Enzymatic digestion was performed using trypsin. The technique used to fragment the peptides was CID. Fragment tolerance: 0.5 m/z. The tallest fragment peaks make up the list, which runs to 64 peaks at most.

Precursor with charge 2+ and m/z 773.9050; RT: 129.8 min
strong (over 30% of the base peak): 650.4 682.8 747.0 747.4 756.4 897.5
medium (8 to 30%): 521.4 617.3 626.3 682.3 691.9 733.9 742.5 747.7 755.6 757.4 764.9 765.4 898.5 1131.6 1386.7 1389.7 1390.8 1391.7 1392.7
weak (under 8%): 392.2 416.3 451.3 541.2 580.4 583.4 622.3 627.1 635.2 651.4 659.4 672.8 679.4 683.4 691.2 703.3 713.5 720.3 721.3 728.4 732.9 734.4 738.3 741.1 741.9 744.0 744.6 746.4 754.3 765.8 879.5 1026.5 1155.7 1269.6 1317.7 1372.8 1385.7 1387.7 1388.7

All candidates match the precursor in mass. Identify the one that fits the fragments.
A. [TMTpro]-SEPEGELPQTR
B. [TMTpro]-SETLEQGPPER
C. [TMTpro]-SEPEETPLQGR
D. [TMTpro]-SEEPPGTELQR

(D)

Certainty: 99%
Labelled peaks: 416.3 y3+ | 897.5 y8+ | 1026.5 y9+ | 1155.7 y10+ | 392.2 b1+ | 521.4 b2+ | 650.4 b3+ | 747.4 b4+ | 1131.6 b8+ | 1372.8 b10+ | 879.5 y8-H2O+ | 764.9 p-H2O++ | 651.4 b3+ M+1 | 898.5 y8+ M+1